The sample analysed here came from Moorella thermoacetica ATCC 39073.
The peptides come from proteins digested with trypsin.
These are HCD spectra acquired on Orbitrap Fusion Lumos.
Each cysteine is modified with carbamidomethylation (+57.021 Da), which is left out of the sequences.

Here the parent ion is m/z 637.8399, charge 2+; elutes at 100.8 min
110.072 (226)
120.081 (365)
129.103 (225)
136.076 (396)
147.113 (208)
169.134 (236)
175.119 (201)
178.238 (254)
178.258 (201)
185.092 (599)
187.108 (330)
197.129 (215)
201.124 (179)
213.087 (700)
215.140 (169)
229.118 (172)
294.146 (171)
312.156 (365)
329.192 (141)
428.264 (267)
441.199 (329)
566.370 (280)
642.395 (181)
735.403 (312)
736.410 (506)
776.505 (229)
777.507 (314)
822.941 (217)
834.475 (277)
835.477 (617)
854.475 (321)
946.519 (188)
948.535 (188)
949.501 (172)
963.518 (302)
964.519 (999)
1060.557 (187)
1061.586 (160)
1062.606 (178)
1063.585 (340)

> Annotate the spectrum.
147.113 = y1 +K, 735.403 = y6, 834.475 = y7 +V, 963.518 = y8 +E, 213.087 = b2 +DP, 312.156 = b3 +V, 441.199 = b4 +E, 129.103 = y1-H2O, 294.146 = b3-H2O, 185.092 = a2, 120.081 = imm(F)

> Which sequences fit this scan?
DPVEVFEQALK (fairly high)

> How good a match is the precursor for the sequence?
Theoretical m/z = 637.8350, thus error = +7.7 ppm.